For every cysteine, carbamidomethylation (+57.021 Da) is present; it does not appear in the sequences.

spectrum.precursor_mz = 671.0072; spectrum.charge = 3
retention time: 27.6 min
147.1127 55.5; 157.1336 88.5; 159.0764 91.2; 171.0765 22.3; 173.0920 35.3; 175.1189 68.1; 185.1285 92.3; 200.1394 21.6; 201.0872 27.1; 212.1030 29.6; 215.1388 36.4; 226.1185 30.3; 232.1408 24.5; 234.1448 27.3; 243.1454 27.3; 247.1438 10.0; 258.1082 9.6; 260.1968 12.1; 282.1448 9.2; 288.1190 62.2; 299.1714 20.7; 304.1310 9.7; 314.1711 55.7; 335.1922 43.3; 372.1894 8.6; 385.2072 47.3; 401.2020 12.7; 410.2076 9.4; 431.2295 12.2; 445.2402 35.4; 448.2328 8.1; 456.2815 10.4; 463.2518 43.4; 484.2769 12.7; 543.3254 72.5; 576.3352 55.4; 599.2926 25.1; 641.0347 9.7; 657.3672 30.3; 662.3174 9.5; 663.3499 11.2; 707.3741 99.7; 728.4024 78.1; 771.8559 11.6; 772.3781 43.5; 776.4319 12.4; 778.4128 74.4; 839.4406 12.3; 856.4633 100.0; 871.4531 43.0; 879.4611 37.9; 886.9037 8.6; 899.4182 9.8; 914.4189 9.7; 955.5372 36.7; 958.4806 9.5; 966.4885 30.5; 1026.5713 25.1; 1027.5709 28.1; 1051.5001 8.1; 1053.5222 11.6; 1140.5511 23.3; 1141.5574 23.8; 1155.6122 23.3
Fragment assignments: 707.3741 = y6, 159.0764 = b2, 778.4128 = y7, 288.1190 = b3, 314.1711 = internal AEL, 147.1127 = y1, 576.3352 = y5, 772.3781 = b7, 463.2518 = y4, 335.1922 = y3, 871.4531 = b8, 879.4611 = y8, 445.2402 = y4-H2O, 966.4885 = y9, 234.1448 = y2, 1141.5574 = y11 isotope, 1140.5511 = y11, 401.2020 = b4, 431.2295 = y8-H2O 2+, 1053.5222 = y10, 304.1310 = internal TAM, 958.4806 = b9, 372.1894 = internal NKE
Putative peptide: SAELNKEVSSSTAMIQTSK - 99%
Chemical formula: C82H143N23O33S
Calculated monoisotopic mass: 2009.9939 Da
Error: +2.9 ppm
Backbone bonds with an ion: 15 of 18
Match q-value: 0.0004
From protein: IF rod domain-containing protein (LOC102179515, A0A452FBC7)
Position in protein: 296-314
Order taken from the database: S1-A2, N5-E7

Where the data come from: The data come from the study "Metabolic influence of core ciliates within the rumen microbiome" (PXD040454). The biological material was derived from Capra hircus. Genome-centric metaproteomics of rumen fluid from lactating cattle and goats fed a control diet or a diet supplemented with corn oil and wheat starch, to describe the metabolic niches of rumen protozoa (ciliates) relative to bacteria and their link to methane emission. This dataset holds goat rumen fluid metaproteomes. Rumen fluid bead-beaten in SDS/DTT lysis buffer, short SDS-PAGE clean-up, in-gel trypsin digestion, C18 ZipTip; nano-LC-MS/MS on Q Exactive HF, label-free quantification (FragPipe/MSFragger, IonQuant). Recorded for this sample: material: rumen fluid. The sample was digested using trypsin. These spectra were measured on Q Exactive HF.